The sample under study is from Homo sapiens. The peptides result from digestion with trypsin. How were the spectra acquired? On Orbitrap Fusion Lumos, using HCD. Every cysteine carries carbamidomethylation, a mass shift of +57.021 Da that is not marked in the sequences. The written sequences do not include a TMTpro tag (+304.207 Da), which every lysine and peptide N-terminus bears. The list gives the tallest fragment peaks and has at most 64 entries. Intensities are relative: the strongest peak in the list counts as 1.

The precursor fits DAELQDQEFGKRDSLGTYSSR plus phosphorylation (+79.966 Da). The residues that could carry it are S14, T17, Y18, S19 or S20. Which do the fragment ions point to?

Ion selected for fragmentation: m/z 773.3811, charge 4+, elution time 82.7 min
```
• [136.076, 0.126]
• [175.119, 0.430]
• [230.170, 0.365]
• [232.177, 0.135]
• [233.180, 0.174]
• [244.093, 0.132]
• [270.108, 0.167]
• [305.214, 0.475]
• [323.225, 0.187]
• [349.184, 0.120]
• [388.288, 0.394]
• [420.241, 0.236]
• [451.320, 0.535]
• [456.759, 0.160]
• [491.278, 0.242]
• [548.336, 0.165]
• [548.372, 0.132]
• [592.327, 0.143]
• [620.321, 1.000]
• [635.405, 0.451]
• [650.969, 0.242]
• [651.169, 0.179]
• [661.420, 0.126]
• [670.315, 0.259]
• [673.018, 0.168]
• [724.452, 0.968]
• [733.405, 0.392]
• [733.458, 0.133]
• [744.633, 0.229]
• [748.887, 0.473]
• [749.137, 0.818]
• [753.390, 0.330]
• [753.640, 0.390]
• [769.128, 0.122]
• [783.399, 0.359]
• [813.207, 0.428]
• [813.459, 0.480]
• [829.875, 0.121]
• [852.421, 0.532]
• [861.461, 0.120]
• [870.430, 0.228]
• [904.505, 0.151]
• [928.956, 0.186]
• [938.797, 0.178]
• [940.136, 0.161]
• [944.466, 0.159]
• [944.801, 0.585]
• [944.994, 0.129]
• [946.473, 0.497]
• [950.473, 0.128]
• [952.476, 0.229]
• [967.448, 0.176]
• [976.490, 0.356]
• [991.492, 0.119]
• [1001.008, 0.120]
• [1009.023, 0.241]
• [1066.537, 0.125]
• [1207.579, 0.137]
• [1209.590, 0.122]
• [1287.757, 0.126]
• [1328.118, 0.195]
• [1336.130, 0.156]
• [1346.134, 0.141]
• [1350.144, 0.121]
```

The site is S14: DAELQDQEFGKRDS(ph)LGTYSSR. S14, not T17, is consistent with y6 at 670.315 and y7 at 783.399. The assignment to S14 agrees with y6 at 670.315 and y7 at 783.399, while the assignment to Y18 does not. y3 at 349.184, y6 at 670.315 and y7 at 783.399 can be explained by S14 but not by S19.

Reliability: 99%
Fragment assignments: 136.076 -> immonium Y; 175.119 -> y1; 305.214 -> intact tag; 349.184 -> y3; 420.241 -> b1; 491.278 -> b2; 592.327 -> a3; 620.321 -> b3; 670.315 -> y6; 733.405 -> b4; 748.887 -> prec-H3PO4 4+; 749.137 -> prec-H3PO4 4+ isotope; 769.128 -> prec-NH3 4+; 783.399 -> y7; 852.421 -> y8-H3PO4; 861.461 -> b5; 944.994 -> y14-H3PO4 2+; 967.448 -> y9-H3PO4; 976.490 -> b6; 1009.023 -> y15-H3PO4 2+; 1066.537 -> y16-H3PO4 2+; 1336.130 -> y20 2+